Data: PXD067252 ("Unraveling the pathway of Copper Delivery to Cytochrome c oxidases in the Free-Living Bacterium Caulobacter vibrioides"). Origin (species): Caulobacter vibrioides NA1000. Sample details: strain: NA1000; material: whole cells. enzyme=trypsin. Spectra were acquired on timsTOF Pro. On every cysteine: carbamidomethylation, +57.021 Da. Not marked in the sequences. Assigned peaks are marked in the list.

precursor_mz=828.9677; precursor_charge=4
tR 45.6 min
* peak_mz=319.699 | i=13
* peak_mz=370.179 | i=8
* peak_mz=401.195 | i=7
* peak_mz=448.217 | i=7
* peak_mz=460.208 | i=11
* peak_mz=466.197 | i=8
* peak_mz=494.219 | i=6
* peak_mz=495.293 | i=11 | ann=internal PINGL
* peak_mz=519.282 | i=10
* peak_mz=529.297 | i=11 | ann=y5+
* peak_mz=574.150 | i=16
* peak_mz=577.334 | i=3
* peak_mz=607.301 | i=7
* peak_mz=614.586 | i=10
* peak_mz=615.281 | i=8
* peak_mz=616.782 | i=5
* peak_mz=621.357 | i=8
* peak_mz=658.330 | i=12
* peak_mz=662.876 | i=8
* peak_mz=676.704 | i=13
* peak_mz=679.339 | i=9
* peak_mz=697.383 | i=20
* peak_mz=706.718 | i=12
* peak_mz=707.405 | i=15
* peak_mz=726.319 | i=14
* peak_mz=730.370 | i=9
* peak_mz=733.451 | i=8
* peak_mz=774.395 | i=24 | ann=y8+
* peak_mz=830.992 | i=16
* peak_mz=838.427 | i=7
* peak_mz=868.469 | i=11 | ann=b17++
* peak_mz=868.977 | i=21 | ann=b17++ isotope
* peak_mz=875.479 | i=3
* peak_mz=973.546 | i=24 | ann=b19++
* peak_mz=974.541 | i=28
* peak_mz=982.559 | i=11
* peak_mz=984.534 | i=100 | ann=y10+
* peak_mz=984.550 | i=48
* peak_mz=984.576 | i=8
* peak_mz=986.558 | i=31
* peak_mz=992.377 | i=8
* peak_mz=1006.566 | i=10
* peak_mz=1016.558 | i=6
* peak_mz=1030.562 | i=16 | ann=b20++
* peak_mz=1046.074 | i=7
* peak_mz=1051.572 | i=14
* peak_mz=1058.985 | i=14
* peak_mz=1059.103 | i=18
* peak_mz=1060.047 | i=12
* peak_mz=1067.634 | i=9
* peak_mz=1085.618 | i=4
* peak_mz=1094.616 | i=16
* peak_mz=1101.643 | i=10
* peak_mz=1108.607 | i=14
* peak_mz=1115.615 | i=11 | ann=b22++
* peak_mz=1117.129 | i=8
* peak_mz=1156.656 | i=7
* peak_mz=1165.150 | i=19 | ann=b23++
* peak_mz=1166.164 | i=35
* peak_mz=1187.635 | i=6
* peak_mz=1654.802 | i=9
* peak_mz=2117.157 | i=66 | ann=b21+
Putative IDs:
  AGLLHQLATLPAHPDSLPINGLVPISGTPLGDK, 0.90
PTMs: none
Chemical formula: C150H246N40O44
Precursor mass error: +5.3 ppm
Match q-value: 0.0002
Residues the ladder does not order: A1-L17, P18-I19, P24-I25, S26-T28, P29-K33